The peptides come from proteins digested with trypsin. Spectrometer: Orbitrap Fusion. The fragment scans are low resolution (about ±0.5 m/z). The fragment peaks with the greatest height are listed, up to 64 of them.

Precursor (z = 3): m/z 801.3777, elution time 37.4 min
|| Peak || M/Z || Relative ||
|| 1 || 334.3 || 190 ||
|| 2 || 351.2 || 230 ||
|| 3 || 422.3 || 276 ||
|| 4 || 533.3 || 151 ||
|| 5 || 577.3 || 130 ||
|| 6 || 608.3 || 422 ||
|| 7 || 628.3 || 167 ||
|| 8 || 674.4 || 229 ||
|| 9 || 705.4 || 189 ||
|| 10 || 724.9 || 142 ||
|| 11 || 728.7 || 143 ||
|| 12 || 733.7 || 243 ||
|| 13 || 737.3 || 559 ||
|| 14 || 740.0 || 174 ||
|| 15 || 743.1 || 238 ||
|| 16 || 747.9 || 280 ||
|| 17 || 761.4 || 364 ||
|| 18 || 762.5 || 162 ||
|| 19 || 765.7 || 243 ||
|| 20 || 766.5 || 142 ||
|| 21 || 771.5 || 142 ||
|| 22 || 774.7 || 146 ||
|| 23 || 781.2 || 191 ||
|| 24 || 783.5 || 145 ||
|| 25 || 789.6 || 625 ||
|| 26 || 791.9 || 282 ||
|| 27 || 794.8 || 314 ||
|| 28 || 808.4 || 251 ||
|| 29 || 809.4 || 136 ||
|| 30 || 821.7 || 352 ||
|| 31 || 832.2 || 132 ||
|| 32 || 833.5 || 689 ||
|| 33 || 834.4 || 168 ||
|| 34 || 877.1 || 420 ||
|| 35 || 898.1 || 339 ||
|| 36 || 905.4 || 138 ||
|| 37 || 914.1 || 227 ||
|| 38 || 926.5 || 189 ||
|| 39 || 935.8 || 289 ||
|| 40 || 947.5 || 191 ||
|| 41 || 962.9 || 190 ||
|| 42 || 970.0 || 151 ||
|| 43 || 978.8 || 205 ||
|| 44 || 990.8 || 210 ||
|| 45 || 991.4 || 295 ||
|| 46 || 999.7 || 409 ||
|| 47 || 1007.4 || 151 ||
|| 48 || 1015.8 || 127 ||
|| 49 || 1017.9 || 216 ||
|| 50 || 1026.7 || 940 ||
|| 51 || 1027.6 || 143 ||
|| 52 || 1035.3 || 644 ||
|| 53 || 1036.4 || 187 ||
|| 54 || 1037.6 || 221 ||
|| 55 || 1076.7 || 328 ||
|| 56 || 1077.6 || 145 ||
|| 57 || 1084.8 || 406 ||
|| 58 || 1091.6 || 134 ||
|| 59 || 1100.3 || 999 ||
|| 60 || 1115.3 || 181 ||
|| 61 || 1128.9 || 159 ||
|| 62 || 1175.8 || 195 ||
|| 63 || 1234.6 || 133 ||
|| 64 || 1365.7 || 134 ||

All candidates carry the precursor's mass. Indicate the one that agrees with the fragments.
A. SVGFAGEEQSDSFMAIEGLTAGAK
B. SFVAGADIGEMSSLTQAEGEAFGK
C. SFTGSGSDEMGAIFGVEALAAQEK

Option: B; peptide: SFVAGADIGEMSSLTQAEGEAFGK. Number of matched b and y ions: 2 for A, 17 for B and 4 for C.

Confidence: 0.99
Labelled peaks:
ion	m/z
b22^2	1100.3
b21^2	1026.7
b17^2	833.5
y21^2	1035.3
y7	737.3
y6	608.3
y20^2	999.7
y22^2	1084.8
b8	761.4
y16^2	821.7
b18^2	898.1
y18^2	935.8
y4	422.3
y8	808.4
y3	351.2
b14-H2O^2	674.4
y10	1037.6
b10	947.5
b19^2 or y18-H2O^2	926.5
b8 iso1	762.5
b6	533.3
b15-H2O^2	724.9
y8 iso1	809.4
b14	1365.7